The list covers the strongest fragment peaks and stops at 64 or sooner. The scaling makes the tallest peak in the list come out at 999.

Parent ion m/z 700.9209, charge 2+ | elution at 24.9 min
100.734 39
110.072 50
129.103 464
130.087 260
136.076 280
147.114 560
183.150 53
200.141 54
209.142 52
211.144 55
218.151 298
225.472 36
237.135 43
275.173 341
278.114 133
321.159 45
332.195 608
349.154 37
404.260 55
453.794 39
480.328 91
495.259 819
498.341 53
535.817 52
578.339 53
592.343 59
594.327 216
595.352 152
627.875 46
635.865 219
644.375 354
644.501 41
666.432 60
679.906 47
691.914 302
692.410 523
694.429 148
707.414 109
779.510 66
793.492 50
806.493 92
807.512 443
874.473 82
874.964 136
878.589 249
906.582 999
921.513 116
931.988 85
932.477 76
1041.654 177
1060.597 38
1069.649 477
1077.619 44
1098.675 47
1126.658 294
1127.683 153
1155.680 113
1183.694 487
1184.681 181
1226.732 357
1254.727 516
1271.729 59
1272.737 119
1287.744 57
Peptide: LPIRDVLVYGGAK (confidence 99%)
PTMs: none
Chemical formula: C65H109N17O17
Calculated mass: 1399.8187 Da
Precursor error: +6.1 ppm
Matched intensity: 87%
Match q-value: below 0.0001
Precursor neutral mass: 1399.827 Da
Annotated peaks:
| m/z | ion |
|---|---|
| 906.58 | b8+ |
| 495.26 | y5+ |
| 332.20 | y4+ |
| 147.11 | y1+ |
| 692.41 | parent-NH3++ |
| 1254.73 | b12+ |
| 1183.69 | b11+ |
| 1069.65 | b9+ |
| 129.10 | y1-H2O+ |
| 807.51 | b7+ |
| 1226.73 | a12+ |
| 644.38 | y12++ |
| 275.17 | y3+ |
| 691.91 | parent-H2O++ |
| 218.15 | y2+ |
| 1126.66 | b10+ |
| 136.08 | immonium Y |
| 130.09 | y1-NH3+ |
| 878.59 | a8+ |
| 635.87 | y12-NH3++ |
| 594.33 | y6+ |
| 1041.65 | a9+ |
| 595.35 | b5+ |
| 694.43 | b6+ |
| 278.11 | YGG internal |
| 921.51 | y9+ |
| 707.41 | y7+ |
| 806.49 | y8+ |
| 480.33 | b4+ |
| 666.43 | a6+ |
| 592.34 | b11++ |
| 1287.74 | y12+ |
| 211.14 | b2+ |
| 404.26 | b7++ |
| 200.14 | y2-H2O+ |
| 183.15 | a2+ |
| 578.34 | b5-NH3+ |
| 1098.68 | a10+ |
| 627.88 | b12++ |
| 1077.62 | y10+ |
| 453.79 | b8++ |
| 1060.60 | y10-NH3+ |
| 349.15 | YGGA internal |

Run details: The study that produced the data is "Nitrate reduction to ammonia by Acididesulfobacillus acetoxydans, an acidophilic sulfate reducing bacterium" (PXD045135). This sample is of Acididesulfobacillus acetoxydans origin. For digestion, trypsin was used. Measured on Orbitrap Exploris 480 (HCD).